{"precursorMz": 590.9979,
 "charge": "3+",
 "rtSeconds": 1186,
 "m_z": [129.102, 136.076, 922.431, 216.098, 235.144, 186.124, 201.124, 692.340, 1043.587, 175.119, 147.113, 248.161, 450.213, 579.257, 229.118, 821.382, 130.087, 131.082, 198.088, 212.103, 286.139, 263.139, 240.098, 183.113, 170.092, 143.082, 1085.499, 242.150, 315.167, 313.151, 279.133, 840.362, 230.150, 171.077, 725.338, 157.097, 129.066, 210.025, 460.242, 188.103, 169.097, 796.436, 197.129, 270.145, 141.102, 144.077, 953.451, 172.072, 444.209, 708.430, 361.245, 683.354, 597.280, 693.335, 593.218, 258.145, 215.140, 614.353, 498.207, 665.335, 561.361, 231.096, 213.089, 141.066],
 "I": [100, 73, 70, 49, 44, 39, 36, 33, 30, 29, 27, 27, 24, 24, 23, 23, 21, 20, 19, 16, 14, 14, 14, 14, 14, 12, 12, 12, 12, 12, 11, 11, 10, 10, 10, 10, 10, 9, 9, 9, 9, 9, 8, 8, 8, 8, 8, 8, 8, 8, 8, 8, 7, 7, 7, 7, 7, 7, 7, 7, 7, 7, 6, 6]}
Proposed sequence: [Carbamidomethyl]-TGVEVGKPTHFTVLTK (fair, 75%)
Precursor neutral mass: 1769.972 Da
Peak annotations: 129.102 [y1-H2O]; 130.087 [y1-NH3]; 131.082 [a1]; 147.113 [y1]; 188.103 [a2]; 198.088 [b2-H2O]; 216.098 [b2]; 230.150 [y2-H2O]; 248.161 [y2]; 286.139 [internal GVE]; 315.167 [b3]; 361.245 [y3]; 444.209 [b4]; 561.361 [y5]; 683.354 [internal PTHFTV]; 708.430 [y6]; 1043.587 [y9]

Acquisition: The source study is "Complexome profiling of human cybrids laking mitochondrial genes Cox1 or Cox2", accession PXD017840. Sample source (organism): Homo sapiens. Conditions of this sample: run type: fraction series; strain: 143B osteosarcoma-derived cybrid; genotype: lacking mitochondrial MT-CO1 (Cox1); extract: blue-native gel slice, in-gel tryptic digest; fraction: 30. Proteolysis was carried out with trypsin. The measurements used Q Exactive as the mass spectrometer and HCD for fragmentation.